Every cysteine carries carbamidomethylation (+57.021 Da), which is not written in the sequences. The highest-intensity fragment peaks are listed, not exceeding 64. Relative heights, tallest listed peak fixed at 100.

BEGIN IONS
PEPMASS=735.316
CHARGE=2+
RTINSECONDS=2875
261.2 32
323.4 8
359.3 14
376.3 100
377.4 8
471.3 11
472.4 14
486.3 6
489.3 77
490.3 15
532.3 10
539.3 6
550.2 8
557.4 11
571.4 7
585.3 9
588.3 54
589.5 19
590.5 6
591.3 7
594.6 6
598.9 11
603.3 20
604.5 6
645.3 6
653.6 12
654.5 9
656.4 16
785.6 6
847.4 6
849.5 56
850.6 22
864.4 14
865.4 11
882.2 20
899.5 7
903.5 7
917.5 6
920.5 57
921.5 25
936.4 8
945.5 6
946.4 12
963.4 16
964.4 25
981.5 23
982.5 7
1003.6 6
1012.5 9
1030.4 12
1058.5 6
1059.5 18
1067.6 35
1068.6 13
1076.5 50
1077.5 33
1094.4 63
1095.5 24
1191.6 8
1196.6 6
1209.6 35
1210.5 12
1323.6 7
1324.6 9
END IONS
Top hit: GTDEM[+15.9949]ANM[+15.9949]VIDNK - high, 99%
Mods: oxidation on M5 and oxidation on M8 | Formula: C57H96N16O25S2 | Calculated monoisotopic mass: 1468.6174 Da | Matched intensity: 80% | Bond coverage: 10 of 12
Assigned peaks: {"y2": 261.2, "y3-NH3 or y6-H2O 2+": 359.3, "y3": 376.3, "y3 13C": 377.4, "y4-H2O": 471.3, "y4-NH3": 472.4, "y4": 489.3, "y4 13C": 490.3, "b5-H2O": 532.3, "b5": 550.2, "y5-NH3": 571.4, "y5": 588.3, "y5 13C": 589.5, "y10 2+": 598.9, "b6-H2O": 603.3, "y11 2+": 656.4, "y7": 849.5, "y7 13C": 850.6, "b8-H2O": 864.4, "y8-NH3": 903.5, "y8": 920.5, "y8 13C": 921.5, "b9-H2O": 963.4, "b9-NH3": 964.4, "b9": 981.5, "b9 13C": 982.5, "y9": 1067.6, "y9 13C": 1068.6, "b10-H2O": 1076.5, "b10-H2O 13C": 1077.5, "b10": 1094.4, "b10 13C": 1095.5, "b11-H2O": 1191.6, "y10": 1196.6, "b11": 1209.6, "b11 13C": 1210.5, "b12": 1323.6}

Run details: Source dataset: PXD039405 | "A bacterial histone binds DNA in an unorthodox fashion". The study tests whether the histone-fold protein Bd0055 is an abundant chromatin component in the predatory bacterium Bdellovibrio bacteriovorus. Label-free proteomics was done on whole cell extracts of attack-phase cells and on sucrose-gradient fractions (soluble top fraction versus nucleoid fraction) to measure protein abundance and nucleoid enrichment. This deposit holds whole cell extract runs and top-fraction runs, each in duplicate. Experimental condition: organism: Bdellovibrio bacteriovorus; material: cells; extract: sucrose gradient top fraction (soluble cytosolic proteins); method: LTQ Orbitrap Velos, CID, 120 min stepped gradient. The proteins were cleaved with trypsin. Fragmentation by CID. Expect fragment mass errors of up to 0.5 m/z.